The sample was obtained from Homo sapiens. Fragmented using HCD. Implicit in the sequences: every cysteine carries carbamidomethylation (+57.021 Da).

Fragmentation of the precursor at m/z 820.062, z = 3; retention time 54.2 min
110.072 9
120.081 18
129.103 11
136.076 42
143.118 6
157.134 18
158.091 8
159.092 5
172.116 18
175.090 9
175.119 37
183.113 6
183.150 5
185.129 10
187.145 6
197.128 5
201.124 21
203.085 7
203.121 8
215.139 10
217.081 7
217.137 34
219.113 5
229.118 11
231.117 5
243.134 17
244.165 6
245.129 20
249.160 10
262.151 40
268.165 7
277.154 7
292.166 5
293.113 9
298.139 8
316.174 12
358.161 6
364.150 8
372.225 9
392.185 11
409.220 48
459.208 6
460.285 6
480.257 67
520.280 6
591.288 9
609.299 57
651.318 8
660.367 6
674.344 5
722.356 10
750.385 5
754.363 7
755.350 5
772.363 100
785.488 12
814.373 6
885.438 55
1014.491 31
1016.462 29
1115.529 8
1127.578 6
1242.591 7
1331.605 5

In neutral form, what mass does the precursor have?
Computed: 2457.164 Da. Method: (m/z − 1.00728) × 3.

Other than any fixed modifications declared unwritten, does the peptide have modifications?
No, none to report.

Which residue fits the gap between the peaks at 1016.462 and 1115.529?
Taking the difference yields 99.067, in agreement with valine (V), residue mass 99.068.

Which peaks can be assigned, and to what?
175.119 is y1 +R, 262.151 is y2 +S, 409.220 is y3 +F, 480.257 is y4 +A, 609.299 is y5 +E, 772.363 is y6 +Y, 1014.491 is y8 +EL, 1127.578 is y9 +L, 1242.591 is y10 +D, 203.085 is b2 +MA, 722.356 is b6, 1016.462 is b8 +YM, 1115.529 is b9 +V, 1331.605 is b11 +TD, 158.091 is y1-NH3, 591.288 is y5-H2O, 175.090 is a2, 183.113 is VT-H2O internal, 201.124 is VT internal, 203.121 is MV-CO internal, 215.139 is LE-CO internal, 217.081 is TD internal, 219.113 is AF internal, 229.118 is DL internal, 231.117 is MV internal, 243.134 is LE internal, 249.160 is LY-CO internal, 277.154 is LY internal, 292.166 is YK internal, 293.113 is YE internal, 358.161 is DLE internal, 364.150 is YEA internal, 392.185 is DLY internal, 459.208 is TDLE internal, 520.280 is YKDL internal, 120.081 is imm(F), 136.076 is imm(Y)

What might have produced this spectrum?
MAYKDLYMVTDLELYEAFSR [confident, 99%]

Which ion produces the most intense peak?
The identity of the m/z 772.363 peak is y6: the last 6 residues (YEAFSR), charge 1+.

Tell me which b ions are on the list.
b2, b6, b8, b9 and b11.

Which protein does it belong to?
Dihydropyrimidinase (DPYS, Q14117), residues 162 to 181.